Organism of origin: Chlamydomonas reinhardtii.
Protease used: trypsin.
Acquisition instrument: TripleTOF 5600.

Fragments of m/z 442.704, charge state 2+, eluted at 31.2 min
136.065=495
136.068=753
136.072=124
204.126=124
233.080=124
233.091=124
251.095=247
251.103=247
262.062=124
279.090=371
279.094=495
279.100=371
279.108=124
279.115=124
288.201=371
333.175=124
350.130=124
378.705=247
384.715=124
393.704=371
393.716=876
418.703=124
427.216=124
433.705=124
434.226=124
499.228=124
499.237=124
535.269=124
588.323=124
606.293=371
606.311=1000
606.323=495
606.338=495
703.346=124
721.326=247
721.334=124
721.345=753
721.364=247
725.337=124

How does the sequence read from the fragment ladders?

The precursor ion at m/z 442.704 carries charge 2+, so its neutral mass is 883.393 Da.

The y ions, taken from the C-terminus, build up from water plus a proton (19.018):
y ion 333.175: +314.157 = maybe K + W, or Q + W; order not shown
y ion 434.226: +101.051 = T
y ion 535.269: +101.043 = T
y ion 606.311: +71.042 = A
y ion 721.334: +115.023 = D
What is left from the last y ion to MH+: 163.07 = Y

b ions read from the N-terminal end; the starting point is a proton (1.007):
b2 279.100: +278.093 = maybe D + Y, or F + M, or M + M(+15.99); order not shown
b3 350.130: +71.030 = A

These singly charged ions give only part of the sequence: YDATT[gap 314.157].

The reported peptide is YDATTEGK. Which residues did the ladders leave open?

314.157 Da is EGK, whose residues add up to 314.159.
Peptide mass: 883.392 Da (calculated).

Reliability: confident
Fragment annotation: y6 at 606.31, b2 at 279.10, a2 at 251.10, y3 at 333.18, b3 at 350.13, p-H2O(2+) at 433.71, y4 at 434.23, y5 at 535.27, y7 at 721.33